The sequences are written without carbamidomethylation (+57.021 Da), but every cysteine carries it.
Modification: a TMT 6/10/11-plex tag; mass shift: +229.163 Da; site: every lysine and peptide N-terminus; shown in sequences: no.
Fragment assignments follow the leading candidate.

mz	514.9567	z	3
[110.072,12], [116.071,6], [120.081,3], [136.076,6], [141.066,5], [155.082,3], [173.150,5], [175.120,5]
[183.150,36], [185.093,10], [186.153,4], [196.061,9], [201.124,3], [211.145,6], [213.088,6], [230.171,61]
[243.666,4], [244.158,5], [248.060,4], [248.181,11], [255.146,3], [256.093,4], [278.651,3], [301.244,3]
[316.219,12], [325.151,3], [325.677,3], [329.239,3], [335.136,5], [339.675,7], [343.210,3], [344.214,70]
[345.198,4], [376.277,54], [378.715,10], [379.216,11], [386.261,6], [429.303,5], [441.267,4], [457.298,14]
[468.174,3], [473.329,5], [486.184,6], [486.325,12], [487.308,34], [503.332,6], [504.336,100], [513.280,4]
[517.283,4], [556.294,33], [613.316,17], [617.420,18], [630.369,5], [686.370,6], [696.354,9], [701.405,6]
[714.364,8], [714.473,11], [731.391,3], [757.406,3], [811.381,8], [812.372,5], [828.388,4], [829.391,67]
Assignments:
- 376.28: y1
- 504.34: y2
- 617.42: y3
- 714.47: y4
- 344.21: b1
- 441.27: b2
- 556.29: b3
- 613.32: b4
- 714.36: b5
- 829.39: b6
- 486.33: y2-H2O
- 487.31: y2-NH3
- 244.16: y2-NH3^2+
- 696.35: b5-H2O
- 811.38: b6-H2O
- 812.37: b6-NH3
- 316.22: a1
- 686.37: a5
- 183.15: internal-PI-CO
- 185.09: internal-PN[Deamidated]-CO
- 211.15: internal-PI
- 213.09: internal-PN[Deamidated]
- 486.18: internal-PN[Deamidated]GTD
- 230.17: whole tag
Proposed peptides:
1. NPN[Deamidated]GTDPIQK - 0.99
Mods: deamidation on N3; Formula: C61[13C]8H113N15[15N]2O22; Monoisotopic mass: 1541.8455 Da; Precursor error: +1.8 ppm; Intensity explained: 74%; Backbone bonds with an ion: 9 of 9; From protein: Anoctamin-6 (Ano6, Q6P9J9); Protein's organism: Mus musculus; Precursor neutral mass: 1541.848 Da; Residues whose order the peaks leave open: none

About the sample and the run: The sample was prepared from Mus musculus. Sample conditions: strain: C57BL/6J; material: pancreatic islets.